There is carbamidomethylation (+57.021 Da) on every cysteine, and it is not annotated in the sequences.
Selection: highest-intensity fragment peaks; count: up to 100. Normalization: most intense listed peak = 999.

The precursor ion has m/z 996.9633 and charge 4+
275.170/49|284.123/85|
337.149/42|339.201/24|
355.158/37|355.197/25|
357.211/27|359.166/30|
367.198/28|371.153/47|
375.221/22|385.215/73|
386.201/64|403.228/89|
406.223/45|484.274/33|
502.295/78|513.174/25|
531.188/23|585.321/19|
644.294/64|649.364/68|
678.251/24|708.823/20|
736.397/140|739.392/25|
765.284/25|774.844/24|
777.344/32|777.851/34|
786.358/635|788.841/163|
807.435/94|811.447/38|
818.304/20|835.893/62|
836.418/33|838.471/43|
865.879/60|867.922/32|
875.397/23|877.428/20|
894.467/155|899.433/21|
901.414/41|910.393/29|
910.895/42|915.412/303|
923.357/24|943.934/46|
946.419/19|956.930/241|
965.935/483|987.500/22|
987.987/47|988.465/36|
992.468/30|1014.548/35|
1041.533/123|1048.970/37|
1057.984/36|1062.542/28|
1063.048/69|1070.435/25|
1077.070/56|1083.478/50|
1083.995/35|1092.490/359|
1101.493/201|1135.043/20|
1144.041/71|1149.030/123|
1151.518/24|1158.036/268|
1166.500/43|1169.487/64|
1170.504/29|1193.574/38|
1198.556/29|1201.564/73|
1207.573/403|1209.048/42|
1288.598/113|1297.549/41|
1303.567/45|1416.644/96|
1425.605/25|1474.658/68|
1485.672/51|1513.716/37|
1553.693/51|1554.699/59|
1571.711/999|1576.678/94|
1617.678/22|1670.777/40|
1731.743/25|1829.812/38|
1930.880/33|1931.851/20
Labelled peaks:
275.170	y2
403.228	y3
502.295	y4
649.364	y5
736.397	y6
807.435	y7
894.467	y8
1041.533	y9
1201.564	y10
1288.598	y11
1474.658	y13
1571.711	y14
786.358	y14^2
1670.777	y15
835.893	y15^2
359.166	b3
644.294	b6
1166.500	b12
1303.567	b13
1416.644	b14
708.823	b14^2
1576.678	b15
788.841	b15^2
865.879	b17^2
1829.812	b18
915.412	b18^2
1930.880	b19
965.935	b19^2
1057.984	b21^2
1101.493	b22^2
1158.036	b23^2
1207.573	b24^2
385.215	y3-H2O
386.201	y3-NH3
1553.693	y14-H2O
777.851	y14-NH3^2
956.930	b19-H2O^2
1048.970	b21-H2O^2
1092.490	b22-H2O^2
1149.030	b23-H2O^2
1198.556	b24-H2O^2
992.468	prec-H2O^4
284.123	internal PGE
355.197	internal PGVT
371.153	internal PGES
484.274	internal PSSIV
531.188	internal PGESC
678.251	internal PGESCF
1554.699	y14-H2O 13C
First choice: SRDSPTGSSGSFHLCPGVTPSSIVPGESCFSASFVQQK
Posterior probability: 99%
Formula: C170H262N48O59S2
Backbone bonds with an ion: 24 of 37
Source protein: Serine/arginine repetitive matrix protein 2 (Srrm2, Q8BTI8)

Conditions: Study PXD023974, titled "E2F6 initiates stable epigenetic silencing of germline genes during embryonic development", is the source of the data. The sample comes from Mus musculus. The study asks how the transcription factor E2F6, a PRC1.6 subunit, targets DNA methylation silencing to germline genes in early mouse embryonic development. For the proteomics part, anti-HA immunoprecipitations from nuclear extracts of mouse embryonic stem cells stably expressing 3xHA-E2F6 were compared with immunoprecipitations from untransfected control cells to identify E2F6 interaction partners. Conditions of this sample: strain: E14TG2a embryonic stem cells; material: nuclear extract; genotype: 3xHA-E2F6 expressing; treatment: anti-HA immunoprecipitation. MS used: Q Exactive Plus.